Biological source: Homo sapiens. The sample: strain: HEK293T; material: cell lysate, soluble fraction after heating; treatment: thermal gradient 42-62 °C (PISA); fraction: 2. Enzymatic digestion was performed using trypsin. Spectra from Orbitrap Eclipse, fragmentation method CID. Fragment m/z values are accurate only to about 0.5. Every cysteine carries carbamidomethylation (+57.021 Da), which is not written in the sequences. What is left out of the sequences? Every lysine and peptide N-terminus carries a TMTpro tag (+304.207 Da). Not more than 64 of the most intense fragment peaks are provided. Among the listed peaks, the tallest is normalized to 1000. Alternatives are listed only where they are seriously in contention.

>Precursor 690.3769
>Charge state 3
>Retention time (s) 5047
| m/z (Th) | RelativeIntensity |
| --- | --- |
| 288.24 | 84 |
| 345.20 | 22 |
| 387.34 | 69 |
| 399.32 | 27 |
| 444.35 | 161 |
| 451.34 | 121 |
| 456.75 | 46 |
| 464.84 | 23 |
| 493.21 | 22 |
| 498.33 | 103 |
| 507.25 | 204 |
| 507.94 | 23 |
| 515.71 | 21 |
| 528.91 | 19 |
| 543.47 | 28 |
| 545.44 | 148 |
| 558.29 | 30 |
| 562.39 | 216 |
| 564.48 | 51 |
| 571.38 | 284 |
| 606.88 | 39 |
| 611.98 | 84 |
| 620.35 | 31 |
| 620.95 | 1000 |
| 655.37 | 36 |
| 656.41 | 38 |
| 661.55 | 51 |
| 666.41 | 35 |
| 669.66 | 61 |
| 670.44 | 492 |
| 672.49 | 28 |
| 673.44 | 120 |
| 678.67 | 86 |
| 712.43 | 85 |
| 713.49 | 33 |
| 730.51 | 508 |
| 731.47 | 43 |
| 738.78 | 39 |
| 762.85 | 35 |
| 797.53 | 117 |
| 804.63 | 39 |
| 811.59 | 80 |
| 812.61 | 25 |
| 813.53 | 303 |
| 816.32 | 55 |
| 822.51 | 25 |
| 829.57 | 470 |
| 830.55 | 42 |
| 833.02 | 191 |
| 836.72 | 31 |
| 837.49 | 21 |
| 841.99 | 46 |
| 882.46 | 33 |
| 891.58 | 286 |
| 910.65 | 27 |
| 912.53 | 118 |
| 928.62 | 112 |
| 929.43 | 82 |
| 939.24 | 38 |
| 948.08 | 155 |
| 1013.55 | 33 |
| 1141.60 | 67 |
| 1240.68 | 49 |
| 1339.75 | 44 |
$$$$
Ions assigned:
288.24: y2
387.34: y3
444.35: y4
545.44: y5
673.44: y6
730.51: y7
829.57: y8
928.62: y9
464.84: y9++
797.53: b4
912.53: b5
1013.55: b6
507.25: b6++
1141.60: b7
1240.68: b8
620.95: b8++
1339.75: b9
670.44: b9++
813.53: b12++
841.99: b13++
891.58: b14++
948.08: b15++
655.37: y6-H2O
712.43: y7-H2O
910.65: y9-H2O
666.41: b3-H2O
611.98: b8-H2O++
661.55: b9-H2O++
833.02: b13-H2O++
731.47: y7 iso1
830.55: y8 iso1
929.43: y9 iso1
First choice: DTYLDTQVVGQTGVIR (0.99)
Calculated mass: 2068.1125 Da
Error: -1.8 ppm
Share of listed intensity explained: 75%
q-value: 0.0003
Species: Homo sapiens
Residues the ladder does not order: D1-L4